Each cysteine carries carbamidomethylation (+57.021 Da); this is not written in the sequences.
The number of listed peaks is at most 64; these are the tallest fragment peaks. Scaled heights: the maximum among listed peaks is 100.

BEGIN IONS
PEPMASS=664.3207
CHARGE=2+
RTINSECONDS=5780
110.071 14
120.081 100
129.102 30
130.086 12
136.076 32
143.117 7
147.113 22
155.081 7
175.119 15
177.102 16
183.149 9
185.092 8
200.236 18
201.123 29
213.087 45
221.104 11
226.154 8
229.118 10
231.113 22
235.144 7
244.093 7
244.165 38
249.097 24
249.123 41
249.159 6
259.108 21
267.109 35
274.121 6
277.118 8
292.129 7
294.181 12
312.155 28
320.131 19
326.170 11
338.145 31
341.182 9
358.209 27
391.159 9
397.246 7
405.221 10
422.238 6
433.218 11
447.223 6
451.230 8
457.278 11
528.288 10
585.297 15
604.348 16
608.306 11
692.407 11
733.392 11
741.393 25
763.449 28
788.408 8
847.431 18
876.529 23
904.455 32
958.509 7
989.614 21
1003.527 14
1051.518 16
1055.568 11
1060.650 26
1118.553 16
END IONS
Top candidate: EFGFNEFVNPK, probability 0.99
Modified residues: none
Chemical formula: C63H86N14O18
Calculated monoisotopic mass: 1326.6245 Da
Matched intensity: 35%
Backbone bonds with an ion: 8 of 10
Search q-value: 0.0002
Source protein: S-(hydroxymethyl)glutathione dehydrogenase (GEV33_004412, A0A8J6LDF2)
Protein positions: 507-517
Species: Tenebrio molitor
Order taken from the database: E1-F2, G3-F4
Annotated peaks: 120.081: Imm-F; 129.102: y1-H2O; 130.086: y1-NH3; 147.113: y1; 226.154: y2-H2O; 244.165: y2; 249.123: a2; 259.108: b2-H2O; 277.118: b2; 341.182: y3-NH3; 358.209: y3; 391.159: internal FNE; 457.278: y4; 604.348: y5; 733.392: y6; 847.431: y7; 1051.518: y9
Looks chimeric with: IPDVYGVYQFK (2+), giving 294.181: y2; 326.170: b3; 422.238: y3; 741.393: y6; 904.455: y7; 1003.527: y8; 1118.553: y9

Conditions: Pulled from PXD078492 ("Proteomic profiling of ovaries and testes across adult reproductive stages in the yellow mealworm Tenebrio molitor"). The sample was taken from Tenebrio molitor. The study profiles the proteomes of adult yellow mealworm gonads to follow reproductive ageing. Ovaries and testes were taken from one eclosion cohort at 1, 20 and 50 days after eclosion: newly emerged adults, peak oviposition and post-peak. Experimental condition: material: ovary; time: 1 days post-eclosion. The digest was prepared with trypsin. The peptide ions were fragmented by HCD; the mass spectrometer was Q Exactive HF.